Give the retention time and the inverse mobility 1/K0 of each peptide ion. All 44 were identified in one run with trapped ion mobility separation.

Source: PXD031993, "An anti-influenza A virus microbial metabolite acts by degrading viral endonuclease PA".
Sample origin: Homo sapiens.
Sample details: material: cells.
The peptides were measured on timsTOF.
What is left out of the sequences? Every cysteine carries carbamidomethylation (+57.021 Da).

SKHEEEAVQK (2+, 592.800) RT 2.2 min; 1/K0 = 0.888
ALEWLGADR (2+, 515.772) RT 46.3 min; 1/K0 = 0.857
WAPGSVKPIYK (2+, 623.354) RT 29.3 min; 1/K0 = 1.001
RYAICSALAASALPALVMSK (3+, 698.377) RT 74.5 min; 1/K0 = 0.905
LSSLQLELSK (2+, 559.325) RT 43.5 min; 1/K0 = 0.890
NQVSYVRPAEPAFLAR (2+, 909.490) RT 43.6 min; 1/K0 = 1.170
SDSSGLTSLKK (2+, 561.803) RT 11.1 min; 1/K0 = 0.895
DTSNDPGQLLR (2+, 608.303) RT 30.3 min; 1/K0 = 0.923
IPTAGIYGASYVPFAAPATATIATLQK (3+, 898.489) RT 82.4 min; 1/K0 = 1.168
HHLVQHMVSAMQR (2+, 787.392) RT 13.4 min; 1/K0 = 1.049
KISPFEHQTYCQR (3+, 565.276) RT 14.5 min; 1/K0 = 0.825
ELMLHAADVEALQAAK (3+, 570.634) RT 49.1 min; 1/K0 = 0.879
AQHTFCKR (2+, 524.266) RT 5.3 min; 1/K0 = 0.850
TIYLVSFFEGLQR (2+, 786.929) RT 87.2 min; 1/K0 = 1.062
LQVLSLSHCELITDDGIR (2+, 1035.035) RT 60.6 min; 1/K0 = 1.238
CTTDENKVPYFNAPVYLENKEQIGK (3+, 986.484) RT 51.6 min; 1/K0 = 1.050
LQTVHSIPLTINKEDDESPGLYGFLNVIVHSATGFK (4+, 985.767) RT 86.3 min; 1/K0 = 1.197
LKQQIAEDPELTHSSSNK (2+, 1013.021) RT 14.3 min; 1/K0 = 1.170
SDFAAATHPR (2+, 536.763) RT 9.8 min; 1/K0 = 0.884
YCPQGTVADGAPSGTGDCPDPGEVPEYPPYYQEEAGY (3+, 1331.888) RT 63.3 min; 1/K0 = 1.142
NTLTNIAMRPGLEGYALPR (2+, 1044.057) RT 58.6 min; 1/K0 = 1.243
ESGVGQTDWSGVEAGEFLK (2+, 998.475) RT 62.5 min; 1/K0 = 1.179
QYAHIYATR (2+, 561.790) RT 12.3 min; 1/K0 = 0.905
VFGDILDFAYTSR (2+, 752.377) RT 79.3 min; 1/K0 = 1.039
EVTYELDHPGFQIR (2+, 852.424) RT 46.7 min; 1/K0 = 1.119
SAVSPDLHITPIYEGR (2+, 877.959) RT 48.2 min; 1/K0 = 1.122
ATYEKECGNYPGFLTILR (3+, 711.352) RT 63.8 min; 1/K0 = 0.887
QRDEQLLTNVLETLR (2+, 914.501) RT 71.7 min; 1/K0 = 1.141
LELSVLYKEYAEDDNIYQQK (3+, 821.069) RT 65.3 min; 1/K0 = 0.959
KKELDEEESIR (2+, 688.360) RT 8.2 min; 1/K0 = 0.997
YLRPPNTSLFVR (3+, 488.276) RT 44.3 min; 1/K0 = 0.781
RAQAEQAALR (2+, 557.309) RT 7.2 min; 1/K0 = 0.893
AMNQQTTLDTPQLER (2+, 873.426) RT 33.4 min; 1/K0 = 1.087
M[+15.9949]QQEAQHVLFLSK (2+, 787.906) RT 33.7 min; 1/K0 = 1.092
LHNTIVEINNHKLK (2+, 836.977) RT 40.2 min; 1/K0 = 1.125
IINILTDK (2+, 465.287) RT 43.9 min; 1/K0 = 0.818
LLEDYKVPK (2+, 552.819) RT 26.1 min; 1/K0 = 0.911
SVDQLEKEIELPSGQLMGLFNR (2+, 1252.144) RT 82.0 min; 1/K0 = 1.334
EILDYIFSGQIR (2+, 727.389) RT 78.6 min; 1/K0 = 1.011
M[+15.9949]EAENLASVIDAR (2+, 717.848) RT 46.1 min; 1/K0 = 0.999
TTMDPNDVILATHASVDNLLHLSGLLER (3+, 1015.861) RT 89.3 min; 1/K0 = 1.068
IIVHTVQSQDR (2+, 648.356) RT 11.2 min; 1/K0 = 0.977
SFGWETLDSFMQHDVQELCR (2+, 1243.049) RT 82.4 min; 1/K0 = 1.310
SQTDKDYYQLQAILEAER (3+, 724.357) RT 60.6 min; 1/K0 = 0.886